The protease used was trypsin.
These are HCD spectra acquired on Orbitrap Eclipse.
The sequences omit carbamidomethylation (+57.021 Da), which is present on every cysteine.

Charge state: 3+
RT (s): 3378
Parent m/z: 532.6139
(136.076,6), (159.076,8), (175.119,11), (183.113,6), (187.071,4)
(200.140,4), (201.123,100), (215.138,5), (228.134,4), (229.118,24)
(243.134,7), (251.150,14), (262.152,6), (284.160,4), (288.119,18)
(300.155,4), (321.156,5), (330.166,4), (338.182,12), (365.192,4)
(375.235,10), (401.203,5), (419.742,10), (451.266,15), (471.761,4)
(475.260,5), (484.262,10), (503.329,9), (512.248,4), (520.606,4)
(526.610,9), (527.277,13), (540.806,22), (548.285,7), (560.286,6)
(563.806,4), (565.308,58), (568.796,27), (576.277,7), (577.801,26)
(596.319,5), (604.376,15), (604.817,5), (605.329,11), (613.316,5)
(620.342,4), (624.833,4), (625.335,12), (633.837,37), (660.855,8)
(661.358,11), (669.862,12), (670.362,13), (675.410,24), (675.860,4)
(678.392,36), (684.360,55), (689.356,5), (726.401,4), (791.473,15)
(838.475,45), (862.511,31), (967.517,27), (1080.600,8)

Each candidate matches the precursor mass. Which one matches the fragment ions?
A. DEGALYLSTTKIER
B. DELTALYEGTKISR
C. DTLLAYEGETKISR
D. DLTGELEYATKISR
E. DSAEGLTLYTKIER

Answer: D
b and y ions matched: 1 for A, 5 for B, 7 for C, 17 for D and 1 for E.

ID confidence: very strong, 99%
Ion assignments:
mz,ion
201.123,a2
684.360,y12²⁺
838.475,y7
633.837,y11²⁺
967.517,y8
675.410,y6
229.118,b2
540.806,y9²⁺
288.119,internal TGE
604.376,y5
605.329,y10²⁺
175.119,y1
419.742,y7²⁺
375.235,y3
484.262,y8²⁺
526.610,prec-H2O³⁺
503.329,y4
1080.600,y9
159.076,internal TG
243.134,internal EL
262.152,y2
136.076,imm Y
596.319,y10-H2O²⁺
401.203,internal LTGE
475.260,y8-H2O²⁺
215.138,internal LT
187.071,internal GE
330.166,b3
300.155,internal GEL
624.833,y11-H2O²⁺
Probably co-isolated: LHNKPTFSQTIALLNIYR/4 at m/z 533.05, with b2 251.150, y2 338.182, b3 365.192, y3 451.266, y4 565.308, y5 678.392, y6 791.473, y7 862.511